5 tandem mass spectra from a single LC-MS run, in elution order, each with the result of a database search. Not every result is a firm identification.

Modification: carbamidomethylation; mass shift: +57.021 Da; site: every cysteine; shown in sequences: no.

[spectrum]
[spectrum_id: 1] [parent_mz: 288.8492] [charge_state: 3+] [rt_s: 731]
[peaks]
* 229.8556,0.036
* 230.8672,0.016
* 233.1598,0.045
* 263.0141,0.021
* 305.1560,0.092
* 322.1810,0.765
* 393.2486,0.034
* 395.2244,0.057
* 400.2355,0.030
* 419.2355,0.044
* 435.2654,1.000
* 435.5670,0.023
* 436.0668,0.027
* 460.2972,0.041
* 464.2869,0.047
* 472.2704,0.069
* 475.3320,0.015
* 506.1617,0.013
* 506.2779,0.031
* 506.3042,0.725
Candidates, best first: no peptide assigned

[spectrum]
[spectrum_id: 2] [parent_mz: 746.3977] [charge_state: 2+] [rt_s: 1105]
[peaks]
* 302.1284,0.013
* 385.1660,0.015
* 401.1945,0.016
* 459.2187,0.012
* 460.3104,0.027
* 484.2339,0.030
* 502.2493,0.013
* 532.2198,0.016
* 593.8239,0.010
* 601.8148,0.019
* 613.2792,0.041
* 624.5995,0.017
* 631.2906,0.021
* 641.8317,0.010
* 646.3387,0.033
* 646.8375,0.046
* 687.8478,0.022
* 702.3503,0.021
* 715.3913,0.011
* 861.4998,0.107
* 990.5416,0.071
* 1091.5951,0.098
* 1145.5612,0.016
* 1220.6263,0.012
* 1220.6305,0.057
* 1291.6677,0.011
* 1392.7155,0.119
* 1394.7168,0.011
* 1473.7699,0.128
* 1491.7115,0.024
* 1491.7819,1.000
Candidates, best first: no peptide assigned

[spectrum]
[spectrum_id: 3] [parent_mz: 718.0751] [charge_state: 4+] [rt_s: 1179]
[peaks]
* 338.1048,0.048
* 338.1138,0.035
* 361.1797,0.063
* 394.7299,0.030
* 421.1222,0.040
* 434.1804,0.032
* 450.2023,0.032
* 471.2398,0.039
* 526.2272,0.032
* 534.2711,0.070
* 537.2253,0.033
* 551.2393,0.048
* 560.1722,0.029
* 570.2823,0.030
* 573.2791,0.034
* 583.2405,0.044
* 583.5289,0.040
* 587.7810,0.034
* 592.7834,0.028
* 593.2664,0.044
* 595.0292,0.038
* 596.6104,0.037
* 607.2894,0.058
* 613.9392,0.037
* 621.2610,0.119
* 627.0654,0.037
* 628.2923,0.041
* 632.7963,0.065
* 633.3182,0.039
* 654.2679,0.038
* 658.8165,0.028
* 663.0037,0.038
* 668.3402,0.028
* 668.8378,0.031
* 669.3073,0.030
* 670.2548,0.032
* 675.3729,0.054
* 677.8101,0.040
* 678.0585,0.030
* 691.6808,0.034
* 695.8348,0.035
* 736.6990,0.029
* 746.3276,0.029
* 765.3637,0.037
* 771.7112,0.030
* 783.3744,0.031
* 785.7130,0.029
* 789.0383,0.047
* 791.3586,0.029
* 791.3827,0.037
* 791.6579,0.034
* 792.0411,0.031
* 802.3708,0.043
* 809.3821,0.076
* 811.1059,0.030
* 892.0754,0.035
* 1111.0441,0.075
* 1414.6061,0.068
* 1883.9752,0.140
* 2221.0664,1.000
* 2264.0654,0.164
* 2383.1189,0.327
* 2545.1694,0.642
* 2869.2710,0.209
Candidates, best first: unassigned

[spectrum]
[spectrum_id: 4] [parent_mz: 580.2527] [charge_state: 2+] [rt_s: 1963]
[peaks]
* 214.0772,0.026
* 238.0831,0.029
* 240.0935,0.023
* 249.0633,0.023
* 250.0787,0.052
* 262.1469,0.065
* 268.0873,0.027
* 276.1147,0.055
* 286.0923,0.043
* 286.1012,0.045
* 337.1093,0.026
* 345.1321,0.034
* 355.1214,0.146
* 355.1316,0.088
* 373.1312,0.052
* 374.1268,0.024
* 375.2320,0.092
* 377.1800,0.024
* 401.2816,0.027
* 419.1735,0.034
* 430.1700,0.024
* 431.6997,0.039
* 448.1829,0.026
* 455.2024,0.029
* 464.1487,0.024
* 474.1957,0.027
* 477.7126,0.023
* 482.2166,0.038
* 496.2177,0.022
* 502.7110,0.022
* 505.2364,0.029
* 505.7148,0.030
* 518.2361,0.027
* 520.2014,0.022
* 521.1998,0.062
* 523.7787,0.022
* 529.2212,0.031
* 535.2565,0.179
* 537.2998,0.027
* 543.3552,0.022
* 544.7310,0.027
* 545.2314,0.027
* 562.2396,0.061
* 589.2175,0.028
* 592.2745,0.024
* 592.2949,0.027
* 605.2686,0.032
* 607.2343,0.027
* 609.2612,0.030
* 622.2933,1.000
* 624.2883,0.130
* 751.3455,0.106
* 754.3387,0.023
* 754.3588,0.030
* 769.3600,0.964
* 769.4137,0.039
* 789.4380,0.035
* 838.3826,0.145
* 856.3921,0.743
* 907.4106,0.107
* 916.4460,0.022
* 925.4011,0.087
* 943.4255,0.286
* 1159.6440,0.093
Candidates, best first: unidentified

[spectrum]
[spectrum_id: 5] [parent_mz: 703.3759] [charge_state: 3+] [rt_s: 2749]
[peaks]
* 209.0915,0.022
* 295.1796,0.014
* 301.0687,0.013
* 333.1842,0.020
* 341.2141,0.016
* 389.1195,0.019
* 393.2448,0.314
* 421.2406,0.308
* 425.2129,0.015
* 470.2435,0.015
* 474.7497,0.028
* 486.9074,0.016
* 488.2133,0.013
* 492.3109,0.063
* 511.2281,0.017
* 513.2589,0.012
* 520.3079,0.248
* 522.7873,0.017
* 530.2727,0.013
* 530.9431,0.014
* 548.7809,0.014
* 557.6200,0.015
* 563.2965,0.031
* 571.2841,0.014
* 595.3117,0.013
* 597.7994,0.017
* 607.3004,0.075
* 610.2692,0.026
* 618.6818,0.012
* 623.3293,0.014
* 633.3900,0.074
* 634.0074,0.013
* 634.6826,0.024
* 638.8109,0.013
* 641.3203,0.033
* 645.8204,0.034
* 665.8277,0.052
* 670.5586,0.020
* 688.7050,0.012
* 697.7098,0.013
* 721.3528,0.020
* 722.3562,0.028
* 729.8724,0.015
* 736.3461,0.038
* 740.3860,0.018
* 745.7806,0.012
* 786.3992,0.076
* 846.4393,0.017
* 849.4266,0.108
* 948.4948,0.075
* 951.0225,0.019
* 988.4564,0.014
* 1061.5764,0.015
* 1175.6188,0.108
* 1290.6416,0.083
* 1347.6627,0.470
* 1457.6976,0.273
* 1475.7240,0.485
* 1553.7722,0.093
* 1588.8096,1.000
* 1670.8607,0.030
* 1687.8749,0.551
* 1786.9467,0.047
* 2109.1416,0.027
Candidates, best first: no peptide assigned

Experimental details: The sample analysed here came from Mus musculus. Decellularized lung ECM solubilized in SDS/Tris/DTT, sonicated, cleaned by stacking gel, 200 µg protein reduced, alkylated, trypsin-digested, C18-desalted; LC-MS/MS on Q Exactive HF. The sample: strain: C57BL/6; material: lung; extract: extracellular matrix. Digested with trypsin. Instrument | Q Exactive HF.